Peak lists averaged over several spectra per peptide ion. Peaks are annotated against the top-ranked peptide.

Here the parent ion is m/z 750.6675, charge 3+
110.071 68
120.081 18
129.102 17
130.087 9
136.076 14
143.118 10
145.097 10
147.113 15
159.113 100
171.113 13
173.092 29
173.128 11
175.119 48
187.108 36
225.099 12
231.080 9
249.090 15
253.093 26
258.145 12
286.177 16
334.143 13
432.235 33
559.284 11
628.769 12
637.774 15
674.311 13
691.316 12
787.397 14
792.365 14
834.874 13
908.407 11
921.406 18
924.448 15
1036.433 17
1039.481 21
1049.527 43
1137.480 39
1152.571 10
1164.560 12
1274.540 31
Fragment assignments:
y1 +R	175.119
y3 +AW	432.235
y6 +GSD	691.316
y7 +T	792.365
y8 +E	921.406
y9 +D	1036.433
y10 +T	1137.480
y11 +H	1274.540
y11^2	637.774
y15^2	834.874
y16^2 +F	908.407
b2 +SV	187.108
b3 +M(ox)	334.143
y11-H2O^2	628.769
b10-CH4SO	1049.527
a2	159.113
int(GI-CO)	143.118
int(GI)	171.113
int(SH)	225.099
int(M(ox)T-H2O)	231.080
int(M(ox)T)	249.090
int(GIS)	258.145
H immonium	110.071
F immonium	120.081
Top candidate: SVM(ox)TFGISHHTDETGSDAWR
Conf.: 99%
Next best: none found
Modified residues: oxidation on M3; Formula: C95H140N28O34S; Calculated mass: 2248.9807 Da; Matched intensity: 71%; Backbone bonds with an ion: 12 of 19; Source protein: Delta-aminolevulinic acid dehydratase (hemB, P0ACB2); Protein's organism: Escherichia coli; Residues the ladder does not order: S1-V2, G6-H9, G15-D17, A18-W19

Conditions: Material from Escherichia coli was analysed. The technique used to fragment the peptides was HCD.